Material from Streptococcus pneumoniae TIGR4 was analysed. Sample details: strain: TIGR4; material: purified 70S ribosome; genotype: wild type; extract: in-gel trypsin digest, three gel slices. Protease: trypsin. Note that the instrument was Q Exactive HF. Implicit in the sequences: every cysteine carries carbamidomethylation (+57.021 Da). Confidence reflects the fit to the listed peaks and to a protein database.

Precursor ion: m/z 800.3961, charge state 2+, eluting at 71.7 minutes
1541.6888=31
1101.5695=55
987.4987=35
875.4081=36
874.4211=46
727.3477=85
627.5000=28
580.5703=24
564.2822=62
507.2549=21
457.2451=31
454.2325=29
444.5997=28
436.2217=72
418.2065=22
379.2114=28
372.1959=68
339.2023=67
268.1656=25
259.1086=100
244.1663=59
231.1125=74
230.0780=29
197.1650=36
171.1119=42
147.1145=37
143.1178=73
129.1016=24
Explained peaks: [(147.1145, "y(1) +K"), (436.2217, "y(4) +GTM"), (507.2549, "y(5) +A"), (564.2822, "y(6) +G"), (727.3477, "y(7) +Y"), (874.4211, "y(8) +F"), (987.4987, "y(9) +L"), (171.1119, "b(2) +GL"), (129.1016, "y(1)-H2O"), (418.2065, "y(4)-H2O"), (143.1178, "a(2)")]
Ranked matches:
  GLDNVNLFYGAGTMK (99%)
Modified residues: none | Formula: C71H110N18O22S | Precursor mass error: +0.9 ppm | Explained intensity: 41% | Backbone bonds with an ion: 8 of 14 | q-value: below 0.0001 | Neutral mass: 1598.778 Da | Residues the ladder does not order: G1-L2, D3-N6, G12-M14